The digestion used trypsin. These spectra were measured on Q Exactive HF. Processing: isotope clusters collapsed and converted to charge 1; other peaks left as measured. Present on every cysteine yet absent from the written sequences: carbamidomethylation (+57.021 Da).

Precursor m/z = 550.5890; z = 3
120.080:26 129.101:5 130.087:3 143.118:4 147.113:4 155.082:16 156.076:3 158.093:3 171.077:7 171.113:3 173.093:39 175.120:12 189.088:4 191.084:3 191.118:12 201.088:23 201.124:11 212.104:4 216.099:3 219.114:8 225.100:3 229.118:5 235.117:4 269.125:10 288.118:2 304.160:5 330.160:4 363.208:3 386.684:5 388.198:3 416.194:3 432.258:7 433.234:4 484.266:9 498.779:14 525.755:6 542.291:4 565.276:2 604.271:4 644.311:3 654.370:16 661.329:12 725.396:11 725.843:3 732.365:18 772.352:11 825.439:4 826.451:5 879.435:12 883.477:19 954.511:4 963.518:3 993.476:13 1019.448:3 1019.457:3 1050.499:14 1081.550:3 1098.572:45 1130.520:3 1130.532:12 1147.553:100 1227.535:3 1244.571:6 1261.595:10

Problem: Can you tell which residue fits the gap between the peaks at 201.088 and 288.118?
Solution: A residue mass of 87.032, that of serine (S), matches the observed gap of 87.030.

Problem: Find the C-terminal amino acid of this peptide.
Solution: It is lysine (K).

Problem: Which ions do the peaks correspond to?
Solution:
immonium F	120.080
y1-H2O	129.101
y1-NH3	130.087
y1	147.113
int. PG	155.082
int. ST-H2O	171.077
a2	173.093
int. ST	189.088
int. FA-CO	191.118
b2	201.088
int. NP	212.104
int. TN	216.099
int. FA	219.114
int. NPG	269.125
b3	288.118
int. PGNF	416.194
y3	432.258
y9^2+	525.755
y10-H2O^2+	565.276
y5	661.329
y6	732.365
y7	879.435
y8	993.476
y9	1050.499
y10-NH3	1130.520
y10	1147.553
y11-NH3	1244.571
y11	1261.595

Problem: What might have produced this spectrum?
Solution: AESTNPGNFANDREK
Confidence: 99%
Other candidates: -

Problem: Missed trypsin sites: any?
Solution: 1, on the C-terminal side of R13.

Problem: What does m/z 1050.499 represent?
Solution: At m/z 1050.499: y9, corresponding to the last 9 residues (GNFANDREK), charge 1+.

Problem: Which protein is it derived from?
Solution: Stress-induced bacterial acidophilic repeat motif protein (SRIMR7_27830, A0ABY3Z6N4), residues 3 to 17.

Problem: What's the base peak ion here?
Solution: The signal at m/z 1147.553 is annotated y10: the last 10 residues (PGNFANDREK), charge 1+.